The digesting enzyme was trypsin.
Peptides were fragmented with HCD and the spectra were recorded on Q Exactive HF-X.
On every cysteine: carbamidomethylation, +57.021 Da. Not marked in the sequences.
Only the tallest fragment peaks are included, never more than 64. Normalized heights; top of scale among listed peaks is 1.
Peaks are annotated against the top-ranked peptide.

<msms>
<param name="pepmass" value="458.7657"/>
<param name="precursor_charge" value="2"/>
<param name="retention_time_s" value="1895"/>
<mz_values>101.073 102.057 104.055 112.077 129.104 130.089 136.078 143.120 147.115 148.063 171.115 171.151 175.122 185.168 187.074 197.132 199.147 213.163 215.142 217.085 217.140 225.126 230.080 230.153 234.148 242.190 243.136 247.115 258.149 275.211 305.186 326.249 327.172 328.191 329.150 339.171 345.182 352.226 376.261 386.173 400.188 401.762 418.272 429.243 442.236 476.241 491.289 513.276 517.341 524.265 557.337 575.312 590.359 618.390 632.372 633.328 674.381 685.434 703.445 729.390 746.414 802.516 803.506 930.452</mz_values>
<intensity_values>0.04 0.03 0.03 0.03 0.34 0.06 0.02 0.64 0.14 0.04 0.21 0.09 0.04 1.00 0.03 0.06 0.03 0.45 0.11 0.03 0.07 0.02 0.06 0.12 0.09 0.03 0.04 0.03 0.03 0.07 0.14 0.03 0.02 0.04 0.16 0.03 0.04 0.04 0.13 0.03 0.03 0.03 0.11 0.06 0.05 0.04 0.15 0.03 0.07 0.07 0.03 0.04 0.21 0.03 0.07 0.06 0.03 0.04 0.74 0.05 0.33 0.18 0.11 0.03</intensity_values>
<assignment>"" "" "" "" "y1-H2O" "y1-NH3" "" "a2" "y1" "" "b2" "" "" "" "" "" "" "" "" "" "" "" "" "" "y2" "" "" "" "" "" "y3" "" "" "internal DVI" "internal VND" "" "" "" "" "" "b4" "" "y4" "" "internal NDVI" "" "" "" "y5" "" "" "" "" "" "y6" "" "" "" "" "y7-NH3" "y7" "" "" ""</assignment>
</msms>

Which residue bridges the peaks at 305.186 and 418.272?
They sit 113.086 apart, and that matches leucine or isoleucine (L/I) (residue mass 113.084).

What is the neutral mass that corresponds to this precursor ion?
915.517 Da, from (m/z − 1.00728) × 2.

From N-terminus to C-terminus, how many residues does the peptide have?
It has 9 residues.

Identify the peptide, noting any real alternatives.
AVNDVIASK
Confidence in the match: confident, 99%
Another precursor seems to contribute: IVLVDTKK, 2+, precursor 458.30. Ions: b2 213.163, y2 275.211, b3 326.249, y3 376.261, y4 491.289, y5 590.359, y6 703.445, y7 802.516